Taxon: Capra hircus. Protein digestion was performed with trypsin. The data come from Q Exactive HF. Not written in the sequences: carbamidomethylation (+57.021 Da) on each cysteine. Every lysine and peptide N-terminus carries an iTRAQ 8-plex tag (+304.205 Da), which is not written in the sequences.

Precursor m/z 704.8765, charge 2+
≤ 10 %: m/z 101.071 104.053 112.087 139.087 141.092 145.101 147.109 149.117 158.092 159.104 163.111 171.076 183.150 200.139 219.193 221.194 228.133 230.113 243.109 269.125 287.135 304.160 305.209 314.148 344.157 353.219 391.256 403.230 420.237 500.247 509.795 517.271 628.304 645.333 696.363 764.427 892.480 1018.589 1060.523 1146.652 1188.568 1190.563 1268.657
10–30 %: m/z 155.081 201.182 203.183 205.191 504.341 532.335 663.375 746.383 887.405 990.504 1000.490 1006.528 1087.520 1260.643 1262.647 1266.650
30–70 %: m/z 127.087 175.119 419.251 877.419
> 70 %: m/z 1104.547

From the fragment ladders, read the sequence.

For the precursor at m/z 704.8765 in charge state 2+, the neutral mass is 1407.738 Da.

The y ladder begins at 19.018 (water plus a proton) and is read from the C-terminus:
y1 175.119: +156.101 = R
y2 304.160: +129.041 = E
y3 403.230: +99.070 = V
y4 517.271: +114.041 = N
y5 645.333: +128.062 = Q
y6 746.383: +101.050 = T
y7 877.419: +131.036 = M
y8 990.504: +113.085 = L/I
Taking the last y ion from MH+ leaves 418.24 = N with the terminal +304.21

The b series is read from the N-terminus and starts from a proton (1.007):
b1 419.251: +418.244 = N with the terminal +304.21
b2 532.335: +113.084 = L/I
b3 663.375: +131.040 = M
b4 764.427: +101.052 = T
b5 892.480: +128.053 = Q
b6 1006.528: +114.048 = N
Step from the final b ion to the whole peptide (MH+ - H2O): 384.21 = a gap, not read here

The peptide NIMTQNVER is the match, with a theoretical mass of 1407.745 Da. Note that the steps do not separate L from I.

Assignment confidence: high
Explained peaks: Imm-Q = 101.071; Imm-M = 104.053; Imm-R-NH3 = 112.087; y1-NH3 = 158.092; y1 = 175.119; internal-TQ = 230.113; internal-QN = 243.109; y2-NH3 = 287.135; y2 = 304.160; internal-TQN = 344.157; a1 = 391.256; y3 = 403.230; b1 = 419.251; y4-NH3 = 500.247; a2 = 504.341; y4 = 517.271; b2 = 532.335; y5-NH3 = 628.304; y5 = 645.333; b3 = 663.375; precursor-NH3++ = 696.363; y6 = 746.383; b4 = 764.427; y7 = 877.419; b5 = 892.480; y8 = 990.504; b6 = 1006.528